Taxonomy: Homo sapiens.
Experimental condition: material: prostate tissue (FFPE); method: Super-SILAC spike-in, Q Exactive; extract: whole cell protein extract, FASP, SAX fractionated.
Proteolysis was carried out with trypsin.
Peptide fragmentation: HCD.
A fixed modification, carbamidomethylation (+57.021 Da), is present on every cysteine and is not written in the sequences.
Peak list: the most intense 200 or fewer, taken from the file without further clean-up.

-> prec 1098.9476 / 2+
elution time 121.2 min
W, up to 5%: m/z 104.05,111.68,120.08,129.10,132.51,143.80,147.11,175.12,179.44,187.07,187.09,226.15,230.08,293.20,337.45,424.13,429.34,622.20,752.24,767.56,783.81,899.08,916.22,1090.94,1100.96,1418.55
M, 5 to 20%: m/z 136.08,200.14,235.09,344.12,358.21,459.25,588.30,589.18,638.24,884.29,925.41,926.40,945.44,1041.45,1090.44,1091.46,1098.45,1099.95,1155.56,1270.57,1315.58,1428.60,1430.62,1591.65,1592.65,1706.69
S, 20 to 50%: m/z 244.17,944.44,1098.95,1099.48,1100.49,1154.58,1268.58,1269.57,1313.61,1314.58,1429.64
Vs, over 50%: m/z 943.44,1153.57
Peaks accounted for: 147.11 [y1]; 244.17 [y2]; 358.21 [y3]; 459.25 [y4]; 588.30 [y5]; 943.44 [y8]; 1153.57 [y10]; 1313.61 [y11]; 884.29 [b7]; 129.10 [y1-H2O]; 226.15 [y2-H2O]; 926.40 [y8-NH3]; 589.18 [b5-NH3]; 752.24 [b6-NH3]; 235.09 [a2]; 1090.44 [p-NH3²⁺]; 1098.95 [p²⁺]; 230.08 [int. N(deam)N]; 344.12 [int. N(deam)NN]; 104.05 [immonium M]; 136.08 [immonium Y]; 944.44 [y8+i]; 945.44 [y8+2i]; 1090.94 [p-NH3²⁺+i]; 1154.58 [y10+i]
Assignment: MMN(deam)NNYDCPLPEEETNPK (weak); MMNN(deam)NYDCPLPEEETNPK (very weak); MMNNN(deam)YDCPLPEEETNPK (very weak)
Positional isomers that this scan does not fully resolve.